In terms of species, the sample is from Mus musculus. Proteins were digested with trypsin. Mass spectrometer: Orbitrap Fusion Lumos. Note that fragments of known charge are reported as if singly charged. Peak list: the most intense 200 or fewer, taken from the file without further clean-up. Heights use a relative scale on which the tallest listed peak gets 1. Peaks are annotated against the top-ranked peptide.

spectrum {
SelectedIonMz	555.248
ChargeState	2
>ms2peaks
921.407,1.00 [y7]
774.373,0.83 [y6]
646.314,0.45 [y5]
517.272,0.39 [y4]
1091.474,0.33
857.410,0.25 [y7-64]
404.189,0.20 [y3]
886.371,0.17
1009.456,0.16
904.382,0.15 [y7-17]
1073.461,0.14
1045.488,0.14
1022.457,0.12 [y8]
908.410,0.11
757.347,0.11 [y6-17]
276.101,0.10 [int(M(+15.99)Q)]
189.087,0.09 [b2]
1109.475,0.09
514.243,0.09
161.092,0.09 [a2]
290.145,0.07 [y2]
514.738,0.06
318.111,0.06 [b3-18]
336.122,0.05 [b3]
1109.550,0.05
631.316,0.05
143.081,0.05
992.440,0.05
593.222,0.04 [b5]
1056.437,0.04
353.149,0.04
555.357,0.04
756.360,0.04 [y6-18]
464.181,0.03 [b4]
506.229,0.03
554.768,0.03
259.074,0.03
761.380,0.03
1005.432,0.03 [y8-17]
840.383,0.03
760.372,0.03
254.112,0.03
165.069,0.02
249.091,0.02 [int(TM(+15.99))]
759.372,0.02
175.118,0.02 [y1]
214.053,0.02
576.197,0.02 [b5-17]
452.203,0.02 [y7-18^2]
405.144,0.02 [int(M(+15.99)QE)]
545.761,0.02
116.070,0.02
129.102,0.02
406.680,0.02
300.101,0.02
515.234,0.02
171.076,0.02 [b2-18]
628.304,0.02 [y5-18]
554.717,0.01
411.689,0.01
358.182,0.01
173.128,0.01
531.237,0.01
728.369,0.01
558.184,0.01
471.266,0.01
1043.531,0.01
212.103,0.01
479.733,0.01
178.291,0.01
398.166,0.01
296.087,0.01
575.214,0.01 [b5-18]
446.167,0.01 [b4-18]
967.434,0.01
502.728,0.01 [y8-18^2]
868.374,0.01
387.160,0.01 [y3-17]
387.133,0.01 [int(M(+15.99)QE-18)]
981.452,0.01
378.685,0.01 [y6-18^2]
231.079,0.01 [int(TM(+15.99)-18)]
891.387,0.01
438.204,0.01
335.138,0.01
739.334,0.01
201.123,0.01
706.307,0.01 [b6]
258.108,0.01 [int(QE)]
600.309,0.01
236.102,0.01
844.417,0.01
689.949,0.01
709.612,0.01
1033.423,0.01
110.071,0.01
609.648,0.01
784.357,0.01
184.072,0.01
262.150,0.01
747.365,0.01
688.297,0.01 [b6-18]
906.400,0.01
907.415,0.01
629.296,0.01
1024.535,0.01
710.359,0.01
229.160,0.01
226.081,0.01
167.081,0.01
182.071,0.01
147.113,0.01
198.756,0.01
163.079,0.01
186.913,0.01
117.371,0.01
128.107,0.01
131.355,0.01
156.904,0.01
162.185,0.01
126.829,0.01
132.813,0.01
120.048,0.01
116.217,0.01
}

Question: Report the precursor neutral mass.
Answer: 1108.481 Da, calculated as (m/z − 1.00728) × 2.

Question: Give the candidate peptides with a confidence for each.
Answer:
* STM(+15.99)QELNS(+27.99)R: good, 90%

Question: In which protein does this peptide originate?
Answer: Keratin, type I cytoskeletal 9 (KRT9, P35527, Homo sapiens), residues 155 to 163.

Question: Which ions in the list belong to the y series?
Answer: y1, y2, y3, y4, y5, y6, y7 and y8.

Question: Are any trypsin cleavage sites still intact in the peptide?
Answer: None.

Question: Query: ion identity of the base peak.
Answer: m/z 921.407, ion y7, the last 7 residues (MQELNSR), charge 1+.